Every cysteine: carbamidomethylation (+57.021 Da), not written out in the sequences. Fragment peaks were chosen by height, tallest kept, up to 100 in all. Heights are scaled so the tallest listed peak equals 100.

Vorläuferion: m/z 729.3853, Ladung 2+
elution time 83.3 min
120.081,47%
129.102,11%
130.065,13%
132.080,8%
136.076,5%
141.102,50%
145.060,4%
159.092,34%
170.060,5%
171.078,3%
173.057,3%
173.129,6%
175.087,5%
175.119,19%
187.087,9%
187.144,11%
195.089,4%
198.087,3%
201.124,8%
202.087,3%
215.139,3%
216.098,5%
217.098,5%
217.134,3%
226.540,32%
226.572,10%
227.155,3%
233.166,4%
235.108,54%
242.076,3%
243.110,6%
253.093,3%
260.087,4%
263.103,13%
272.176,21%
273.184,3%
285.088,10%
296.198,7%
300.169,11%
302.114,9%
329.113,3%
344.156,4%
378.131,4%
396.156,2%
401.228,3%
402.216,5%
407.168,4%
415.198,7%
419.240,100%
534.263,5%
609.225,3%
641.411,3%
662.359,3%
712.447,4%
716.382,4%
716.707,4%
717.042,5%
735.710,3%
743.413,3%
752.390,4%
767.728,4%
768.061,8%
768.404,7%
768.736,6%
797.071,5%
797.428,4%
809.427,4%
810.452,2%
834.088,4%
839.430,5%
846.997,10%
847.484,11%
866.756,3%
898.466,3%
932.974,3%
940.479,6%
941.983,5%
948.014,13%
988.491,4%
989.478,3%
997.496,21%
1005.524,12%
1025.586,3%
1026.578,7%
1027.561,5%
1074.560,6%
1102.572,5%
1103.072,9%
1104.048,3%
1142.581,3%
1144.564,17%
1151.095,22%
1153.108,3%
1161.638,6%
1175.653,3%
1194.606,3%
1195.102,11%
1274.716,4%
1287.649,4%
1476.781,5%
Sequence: LSIFGTSFEVTTR (99%)
Calculated monoisotopic mass: 1456.7562 Da; Mass error: -0.1 ppm; Explained intensity: 16%; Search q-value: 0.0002; Order not fixed by the main ion series: L1-S2, F8-T12
Explained peaks: {"120.08": "imm F", "173.13": "a2", "175.12": "y1", "201.12": "b2", "296.20": "b3-H2O", "752.39": "y6", "839.43": "y7", "940.48": "y8", "997.50": "y9", "1144.56": "y10"}

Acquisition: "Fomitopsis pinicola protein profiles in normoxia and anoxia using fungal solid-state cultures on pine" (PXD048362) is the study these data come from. The origin of the sample is Fomitopsis pinicola. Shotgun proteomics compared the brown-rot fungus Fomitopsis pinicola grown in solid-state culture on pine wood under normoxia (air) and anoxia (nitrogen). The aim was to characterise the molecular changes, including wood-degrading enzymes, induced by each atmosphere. Proteins were proteolysed with trypsin. Instrument: Orbitrap Exploris 480.